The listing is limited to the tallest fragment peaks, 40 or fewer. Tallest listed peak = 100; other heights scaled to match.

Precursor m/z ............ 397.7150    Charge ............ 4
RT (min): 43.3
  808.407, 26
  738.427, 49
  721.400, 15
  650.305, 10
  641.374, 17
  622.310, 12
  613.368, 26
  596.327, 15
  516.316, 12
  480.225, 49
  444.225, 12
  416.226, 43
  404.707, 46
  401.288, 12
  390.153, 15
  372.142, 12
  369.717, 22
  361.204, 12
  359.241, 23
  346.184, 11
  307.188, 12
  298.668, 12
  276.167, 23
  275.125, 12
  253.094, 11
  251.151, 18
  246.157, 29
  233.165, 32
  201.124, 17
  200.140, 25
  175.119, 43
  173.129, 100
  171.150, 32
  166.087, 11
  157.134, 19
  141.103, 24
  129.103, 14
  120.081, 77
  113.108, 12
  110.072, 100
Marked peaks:
y1 +R	175.119
y2 +A	246.157
y3 +I	359.241
y6 +PGQ	641.374
y7 +P	738.427
y7^2+	369.717
b2 +SL	201.124
y7-17	721.400
y7-17^2+	361.204
a2	173.129
int N(deam)H	253.094
int HH	275.125
int N(deam)HH	390.153
immonium H	110.072
immonium F	120.081
First choice: SLFIN(deam)HHPPGQIAR (strong, 90%)
Molecular formula: C72H110N22O19
Explained intensity: 51%
Backbone bonds with an ion: 6 of 13
Source protein: Cyclin-Y (CCNY, Q8ND76)
Residues: 83-96
Precursor neutral mass: 1586.831 Da
Residues whose order the peaks leave open: S1-L2, F3-H7, P9-Q11

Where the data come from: The sample was obtained from Homo sapiens. Sample details: material: bladder tissue; method: LC-MS/MS, Q Exactive HF. Proteins were proteolysed with trypsin. These are HCD spectra.